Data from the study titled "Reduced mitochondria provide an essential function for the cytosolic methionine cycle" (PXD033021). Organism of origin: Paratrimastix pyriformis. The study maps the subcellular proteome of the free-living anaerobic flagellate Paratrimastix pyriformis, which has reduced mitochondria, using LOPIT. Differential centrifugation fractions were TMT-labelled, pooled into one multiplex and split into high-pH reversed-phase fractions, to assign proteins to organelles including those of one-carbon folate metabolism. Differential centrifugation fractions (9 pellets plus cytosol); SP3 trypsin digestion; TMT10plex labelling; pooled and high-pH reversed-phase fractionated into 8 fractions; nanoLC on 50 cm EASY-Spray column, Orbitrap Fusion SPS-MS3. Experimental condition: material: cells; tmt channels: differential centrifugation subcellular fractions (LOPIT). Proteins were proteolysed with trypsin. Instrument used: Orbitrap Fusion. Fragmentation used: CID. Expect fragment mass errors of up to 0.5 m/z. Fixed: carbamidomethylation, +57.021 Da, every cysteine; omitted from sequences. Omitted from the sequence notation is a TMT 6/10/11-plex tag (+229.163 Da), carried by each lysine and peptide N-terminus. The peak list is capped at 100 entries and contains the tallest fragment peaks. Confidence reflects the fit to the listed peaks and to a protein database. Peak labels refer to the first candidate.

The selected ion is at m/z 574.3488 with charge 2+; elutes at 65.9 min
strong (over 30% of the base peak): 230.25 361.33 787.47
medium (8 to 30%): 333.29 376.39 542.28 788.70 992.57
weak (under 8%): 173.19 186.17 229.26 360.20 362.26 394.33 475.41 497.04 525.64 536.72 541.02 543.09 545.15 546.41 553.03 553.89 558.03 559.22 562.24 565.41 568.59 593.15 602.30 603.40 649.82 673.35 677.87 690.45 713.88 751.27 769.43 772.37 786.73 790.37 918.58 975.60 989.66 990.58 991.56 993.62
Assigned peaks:
376.39 → y1 +K
475.41 → y2 +V
546.41 → y3 +A
603.40 → y4 +G
690.45 → y5 +S
787.47 → y6 +P
394.33 → y6^2
361.33 → b1 +M
545.15 → b3 +PS
602.30 → b4 +G
673.35 → b5 +A
772.37 → b6 +V
769.43 → y6-H2O
333.29 → a1
565.41 → precursor-H2O^2
362.26 → b1 M+1
Peptide candidates:
1) MPSGAVK	99%
Elemental formula: C45[13C]8H92N10[15N]2O13S
Monoisotopic mass: 1146.6837 Da
Precursor mass error: -0.5 ppm
Cleavages seen: 6 of 6
Protein: Uridine kinase (PAPYR_9417, A0ABQ8UFN3)
Location: 33-39
Taxon: Paratrimastix pyriformis
Precursor neutral mass: 1146.683 Da
Residues whose order the peaks leave open: none